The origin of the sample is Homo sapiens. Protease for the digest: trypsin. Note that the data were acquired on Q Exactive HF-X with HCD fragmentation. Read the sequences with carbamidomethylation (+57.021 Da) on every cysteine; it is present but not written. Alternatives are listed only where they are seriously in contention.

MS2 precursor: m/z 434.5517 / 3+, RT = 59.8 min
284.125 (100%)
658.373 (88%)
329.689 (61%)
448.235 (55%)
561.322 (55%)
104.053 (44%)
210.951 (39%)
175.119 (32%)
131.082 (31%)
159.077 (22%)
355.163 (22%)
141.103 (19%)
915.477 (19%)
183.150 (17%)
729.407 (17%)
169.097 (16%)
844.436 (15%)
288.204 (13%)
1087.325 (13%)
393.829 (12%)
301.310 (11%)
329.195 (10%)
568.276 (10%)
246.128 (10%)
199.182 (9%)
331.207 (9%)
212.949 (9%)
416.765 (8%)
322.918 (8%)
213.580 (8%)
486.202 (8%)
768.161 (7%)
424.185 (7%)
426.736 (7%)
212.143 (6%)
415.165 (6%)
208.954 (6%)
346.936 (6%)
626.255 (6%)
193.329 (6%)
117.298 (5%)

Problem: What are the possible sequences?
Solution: SAMPADAPLCLR, probability 99%

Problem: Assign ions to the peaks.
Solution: 104.05 (Imm-M); 131.08 (a2+); 141.10 (PA-CO internal); 159.08 (b2+); 169.10 (PA internal); 175.12 (y1+); 284.13 (PAD internal); 288.20 (y2+); 329.69 (y5++); 355.16 (PADA internal); 415.17 (MPAD internal); 448.24 (y3+); 561.32 (y4+); 626.26 (b7-H2O+); 658.37 (y5+); 729.41 (y6+); 844.44 (y7+); 915.48 (y8+)

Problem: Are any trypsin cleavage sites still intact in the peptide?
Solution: No missed cleavages.

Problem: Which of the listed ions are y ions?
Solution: y1, y2, y3, y4, y5, y6, y7 and y8.

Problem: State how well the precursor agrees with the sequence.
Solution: The expected m/z is 434.5495, making the error +5.0 ppm.

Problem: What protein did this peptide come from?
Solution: Fibromodulin (FMOD, Q06828), residues 358 to 369.